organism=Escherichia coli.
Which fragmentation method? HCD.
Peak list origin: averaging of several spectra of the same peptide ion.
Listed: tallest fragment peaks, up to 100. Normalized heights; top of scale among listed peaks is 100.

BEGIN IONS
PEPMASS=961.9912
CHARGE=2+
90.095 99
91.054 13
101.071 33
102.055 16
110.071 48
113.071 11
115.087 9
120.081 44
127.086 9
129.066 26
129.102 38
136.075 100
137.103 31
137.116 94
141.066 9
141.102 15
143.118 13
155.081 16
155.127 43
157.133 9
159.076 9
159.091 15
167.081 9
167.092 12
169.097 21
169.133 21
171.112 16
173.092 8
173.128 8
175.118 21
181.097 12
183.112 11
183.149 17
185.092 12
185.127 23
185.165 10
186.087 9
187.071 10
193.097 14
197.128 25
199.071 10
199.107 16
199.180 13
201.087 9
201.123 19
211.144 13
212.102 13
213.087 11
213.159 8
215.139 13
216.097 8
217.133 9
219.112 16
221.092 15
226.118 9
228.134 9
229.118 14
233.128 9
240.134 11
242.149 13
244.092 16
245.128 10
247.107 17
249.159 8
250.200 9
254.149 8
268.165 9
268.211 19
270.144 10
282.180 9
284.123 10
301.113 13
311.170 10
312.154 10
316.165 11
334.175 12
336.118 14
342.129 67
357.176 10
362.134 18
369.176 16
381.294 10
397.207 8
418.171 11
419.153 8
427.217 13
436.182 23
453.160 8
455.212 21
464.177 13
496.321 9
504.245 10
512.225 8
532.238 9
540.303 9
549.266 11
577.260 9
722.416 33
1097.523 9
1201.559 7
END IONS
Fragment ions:
101.071,a2
102.055,immonium E
129.066,b2
136.075,immonium Y
137.116,y1-H2O
155.127,y1
216.097,a3
244.092,b3
250.200,y2-H2O
268.211,y2
301.113,b4
334.175,int GYL
336.118,int DGY
342.129,int PED
381.294,y3
436.182,a5
455.212,int PEDL
464.177,b5
496.321,y4
512.225,int K[Label:13C(6)15N(2)]DME
549.266,y9²⁺
577.260,b6
722.416,y6
1097.523,y9
1201.559,b11
Best match: GADGYLLK[Label:13C(6)15N(2)]DMEPEDLLK[Label:13C(6)15N(2)]
Estimated probability: 0.99
Other possibilities: none close
Modifications: a heavy SILAC label on K8 and a heavy SILAC label on K17